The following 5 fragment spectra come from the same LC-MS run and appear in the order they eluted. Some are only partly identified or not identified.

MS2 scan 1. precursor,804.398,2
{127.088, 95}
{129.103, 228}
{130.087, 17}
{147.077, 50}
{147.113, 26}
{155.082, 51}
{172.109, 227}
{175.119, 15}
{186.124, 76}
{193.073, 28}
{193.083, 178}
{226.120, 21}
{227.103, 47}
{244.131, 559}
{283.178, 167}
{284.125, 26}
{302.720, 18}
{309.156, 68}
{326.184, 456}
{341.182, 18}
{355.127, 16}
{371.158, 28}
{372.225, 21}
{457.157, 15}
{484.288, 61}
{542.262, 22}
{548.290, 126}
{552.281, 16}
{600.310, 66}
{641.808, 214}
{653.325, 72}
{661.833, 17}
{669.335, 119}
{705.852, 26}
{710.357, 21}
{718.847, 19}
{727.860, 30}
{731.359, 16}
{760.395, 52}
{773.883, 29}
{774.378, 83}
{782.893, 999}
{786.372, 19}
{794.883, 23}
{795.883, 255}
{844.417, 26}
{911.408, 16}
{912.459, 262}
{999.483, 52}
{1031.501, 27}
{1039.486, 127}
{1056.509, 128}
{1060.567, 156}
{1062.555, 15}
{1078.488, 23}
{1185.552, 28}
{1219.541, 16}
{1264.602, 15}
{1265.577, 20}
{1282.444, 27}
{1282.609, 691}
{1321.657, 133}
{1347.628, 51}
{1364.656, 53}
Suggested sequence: [+43.0058]-PGKPEGSPSQGGNKPQ (confidence 99%)
Share of listed intensity explained: 54%
Assignments: 147.077 is y1 | 186.124 is GK internal | 226.120 is y2-18 | 227.103 is y2-17 | 244.131 is y2 | 283.178 is GKP internal | 284.125 is PEG internal | 309.156 is b3-17 | 326.184 is b3 | 371.158 is PEGS internal | 372.225 is y3 | 552.281 is b5 | 600.310 is y6 | 641.808 is y13^2+ | 705.852 is y14^2+ | 731.359 is b15^2+ | 795.883 is p-17^2+ | 912.459 is y9 | 999.483 is y10 | 1039.486 is y11-17 | 1056.509 is y11 | 1185.552 is y12 | 1219.541 is b13-17 | 1264.602 is y13-18 | 1265.577 is y13-17 | 1282.609 is y13 | 1347.628 is b14-17 | 1364.656 is b14

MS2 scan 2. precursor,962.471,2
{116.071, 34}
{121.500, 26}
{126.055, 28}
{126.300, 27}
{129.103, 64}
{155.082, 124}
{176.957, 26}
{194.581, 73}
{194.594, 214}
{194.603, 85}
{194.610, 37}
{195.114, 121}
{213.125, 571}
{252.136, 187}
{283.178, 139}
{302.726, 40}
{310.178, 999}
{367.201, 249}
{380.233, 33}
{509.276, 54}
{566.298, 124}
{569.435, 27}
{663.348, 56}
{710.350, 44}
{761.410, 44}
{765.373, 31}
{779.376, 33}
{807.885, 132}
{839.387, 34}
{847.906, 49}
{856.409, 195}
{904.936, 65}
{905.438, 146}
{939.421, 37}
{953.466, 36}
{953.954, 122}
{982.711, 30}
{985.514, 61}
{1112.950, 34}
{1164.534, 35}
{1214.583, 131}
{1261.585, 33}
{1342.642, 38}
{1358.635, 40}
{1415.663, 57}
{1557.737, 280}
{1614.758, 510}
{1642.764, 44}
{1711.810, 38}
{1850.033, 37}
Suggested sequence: PGKPEGPPPQGGN[+0.9840]QSQGPPP (confidence 98%)
Share of listed intensity explained: 81%
Assignments: 116.071 is y1 | 155.082 is b2 | 195.114 is y2-18 | 213.125 is y2 | 252.136 is GPP internal | 283.178 is b3 | 310.178 is y3 | 367.201 is y4 | 380.233 is b4 | 509.276 is b5 | 566.298 is b6 | 663.348 is b7 | 710.350 is y7 | 779.376 is b16^2+ | 807.885 is b17^2+ | 856.409 is b18^2+ | 904.936 is b19^2+ | 939.421 is y10 | 953.466 is p-18^2+ | 953.954 is p-17^2+ | 985.514 is b10 | 1164.534 is y12 | 1214.583 is b13 | 1261.585 is y13 | 1342.642 is b14 | 1358.635 is y14 | 1415.663 is y15 | 1557.737 is b16 | 1614.758 is b17 | 1711.810 is b18

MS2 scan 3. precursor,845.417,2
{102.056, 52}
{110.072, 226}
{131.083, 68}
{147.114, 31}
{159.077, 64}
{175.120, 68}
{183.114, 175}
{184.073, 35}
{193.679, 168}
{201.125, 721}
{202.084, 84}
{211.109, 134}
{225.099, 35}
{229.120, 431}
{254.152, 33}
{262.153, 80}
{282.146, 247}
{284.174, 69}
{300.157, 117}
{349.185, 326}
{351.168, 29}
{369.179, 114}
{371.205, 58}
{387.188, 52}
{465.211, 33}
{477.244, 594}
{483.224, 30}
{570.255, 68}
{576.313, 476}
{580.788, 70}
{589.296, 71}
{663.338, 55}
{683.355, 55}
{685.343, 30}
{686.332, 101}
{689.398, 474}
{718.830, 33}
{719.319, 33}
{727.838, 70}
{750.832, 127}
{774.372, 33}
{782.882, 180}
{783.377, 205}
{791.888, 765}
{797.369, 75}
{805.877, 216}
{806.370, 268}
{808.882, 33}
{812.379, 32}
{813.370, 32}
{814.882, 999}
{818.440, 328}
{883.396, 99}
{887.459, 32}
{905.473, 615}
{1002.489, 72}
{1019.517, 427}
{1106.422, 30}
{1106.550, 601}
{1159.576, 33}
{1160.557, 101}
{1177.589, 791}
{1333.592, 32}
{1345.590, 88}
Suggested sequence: [+42.0106]-NKEVASNSELVQSSR (confidence 80%); or NK[+42.0106]EVASNSELVQSSR (confidence 10%)
These differ only in where the modification sits.
Assignments, taking the likeliest candidate: 102.056 is E immonium | 131.083 is AS-28 internal | 159.077 is AS internal | 175.120 is y1 | 184.073 is SN-18 internal | 201.125 is EV-28 internal | 202.084 is SN internal | 211.109 is EV-18 internal | 229.120 is EV internal | 262.153 is y2 | 282.146 is EVA-18 internal | 300.157 is EVA internal | 349.185 is y3 | 387.188 is EVAS internal | 477.244 is y4 | 576.313 is y5 | 580.788 is y11-17^2+ | 589.296 is y11^2+ | 689.398 is y6 | 818.440 is y7 | 887.459 is y8-18 | 905.473 is y8 | 1002.489 is y9-17 | 1019.517 is y9 | 1106.550 is y10 | 1159.576 is y11-18 | 1160.557 is y11-17 | 1177.589 is y11

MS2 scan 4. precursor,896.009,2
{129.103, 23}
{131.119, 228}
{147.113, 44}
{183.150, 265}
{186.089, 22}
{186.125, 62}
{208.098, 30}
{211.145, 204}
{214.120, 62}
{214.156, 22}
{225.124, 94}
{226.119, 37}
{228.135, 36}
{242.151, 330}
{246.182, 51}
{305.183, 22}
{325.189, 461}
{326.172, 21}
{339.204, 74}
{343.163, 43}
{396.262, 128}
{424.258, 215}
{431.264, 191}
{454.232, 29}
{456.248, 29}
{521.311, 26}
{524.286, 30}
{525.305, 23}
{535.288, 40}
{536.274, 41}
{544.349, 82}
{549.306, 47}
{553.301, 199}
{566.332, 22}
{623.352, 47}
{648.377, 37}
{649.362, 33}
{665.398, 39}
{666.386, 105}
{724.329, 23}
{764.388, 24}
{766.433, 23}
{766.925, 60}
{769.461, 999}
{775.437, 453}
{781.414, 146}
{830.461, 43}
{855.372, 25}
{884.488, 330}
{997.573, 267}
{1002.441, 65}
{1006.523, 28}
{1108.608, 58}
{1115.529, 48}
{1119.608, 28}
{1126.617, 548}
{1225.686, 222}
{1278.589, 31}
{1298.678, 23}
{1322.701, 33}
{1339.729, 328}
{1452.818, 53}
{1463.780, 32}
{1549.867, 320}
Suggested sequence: LQPLNVEIDPQIGQVK (confidence 99%)
Share of listed intensity explained: 87%
Assignments: 129.103 is y1-18 | 147.113 is y1 | 183.150 is PL-28 internal | 186.089 is GQ internal | 186.125 is NV-28 internal | 211.145 is PL internal | 214.120 is NV internal | 214.156 is a2 | 225.124 is b2-17 | 226.119 is QP internal | 228.135 is LN internal | 242.151 is b2 | 246.182 is y2 | 325.189 is PLN internal | 326.172 is IDP internal | 339.204 is b3 | 343.163 is NVE internal | 424.258 is PLNV internal | 431.264 is y4 | 454.232 is IDPQ internal | 456.248 is LNVE internal | 524.286 is PQIGQ internal | 544.349 is y5 | 549.306 is b5-17 | 553.301 is PLNVE internal | 566.332 is b5 | 623.352 is PQIGQV internal | 648.377 is b6-17 | 665.398 is b6 | 666.386 is PLNVEI internal | 766.433 is y14-18^2+ | 766.925 is y14-17^2+ | 769.461 is y7 | 775.437 is y14^2+ | 830.461 is y15-18^2+ | 884.488 is y8 | 997.573 is y9 | 1108.608 is y10-18 | 1119.608 is b10 | 1126.617 is y10 | 1225.686 is y11 | 1322.701 is y12-17 | 1339.729 is y12 | 1452.818 is y13 | 1549.867 is y14

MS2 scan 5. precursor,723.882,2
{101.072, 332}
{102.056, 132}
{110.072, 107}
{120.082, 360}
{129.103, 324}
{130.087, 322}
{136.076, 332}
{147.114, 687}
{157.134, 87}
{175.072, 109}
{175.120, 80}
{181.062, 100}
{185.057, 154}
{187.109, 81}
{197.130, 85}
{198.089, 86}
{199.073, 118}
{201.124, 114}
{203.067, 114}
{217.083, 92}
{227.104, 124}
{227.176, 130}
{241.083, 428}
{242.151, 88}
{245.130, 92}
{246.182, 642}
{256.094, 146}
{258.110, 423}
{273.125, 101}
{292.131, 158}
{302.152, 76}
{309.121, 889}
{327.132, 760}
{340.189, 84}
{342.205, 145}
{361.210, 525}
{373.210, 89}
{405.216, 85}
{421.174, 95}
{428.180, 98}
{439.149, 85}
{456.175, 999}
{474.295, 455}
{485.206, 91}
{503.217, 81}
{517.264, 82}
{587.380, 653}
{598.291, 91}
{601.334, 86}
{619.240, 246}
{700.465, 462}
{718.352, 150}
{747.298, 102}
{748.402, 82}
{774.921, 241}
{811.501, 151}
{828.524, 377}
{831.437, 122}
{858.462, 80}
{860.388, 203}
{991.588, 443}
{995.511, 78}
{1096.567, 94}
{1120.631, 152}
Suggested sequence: [-17.0265]-QSQEYQILLDVK (confidence 99%)
Share of listed intensity explained: 73%
Assignments: 101.072 is Q immonium | 102.056 is E immonium | 129.103 is y1-18 | 130.087 is y1-17 | 136.076 is Y immonium | 147.114 is y1 | 181.062 is b2-18 | 199.073 is b2 | 227.176 is IL internal | 242.151 is QI internal | 246.182 is y2 | 258.110 is QE internal | 292.131 is YQ internal | 309.121 is b3-18 | 327.132 is b3 | 342.205 is LLD internal | 361.210 is y3 | 405.216 is YQI internal | 421.174 is QEY internal | 428.180 is a4 | 439.149 is b4-17 | 456.175 is b4 | 474.295 is y4 | 587.380 is y5 | 619.240 is b5 | 700.465 is y6 | 747.298 is b6 | 811.501 is y7-17 | 828.524 is y7 | 860.388 is b7 | 991.588 is y8 | 1120.631 is y9

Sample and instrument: Sample from Homo sapiens. MS2 fragmentation method: HCD.